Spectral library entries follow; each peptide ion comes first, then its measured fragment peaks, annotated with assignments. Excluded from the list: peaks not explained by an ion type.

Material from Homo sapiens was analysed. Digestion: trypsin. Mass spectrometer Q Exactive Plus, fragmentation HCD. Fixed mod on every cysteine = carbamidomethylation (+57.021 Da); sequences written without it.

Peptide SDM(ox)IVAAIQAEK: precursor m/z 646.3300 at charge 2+
84.045 10 Imm-E-H2O
84.082 15 Imm-K-NH3
86.097 100 Imm-L/I
101.071 14 Imm-Q
102.056 7 Imm-E
129.102 38 y1-H2O+
130.086 8 y1-NH3+
147.113 18 y1+
242.150 13 int(VAA)
286.103 3 b3-CH4SO+
313.187 5 int(AIQ)
329.183 3 y3-H2O+
347.192 5 y3+
350.102 32 b3+
355.234 3 int(IVAA)
360.194 3 int(M(ox)IV)
384.224 3 int(AAIQ)
435.191 5 a4+
457.240 3 y4-H2O+
458.224 3 y4-NH3+
463.185 6 b4+
475.250 6 y4+
588.332 3 y5+
614.331 3 prec-CH4SO++
659.373 8 y6+
730.409 23 y7+
829.478 24 y8+
942.562 7 y9+
Match confidence: high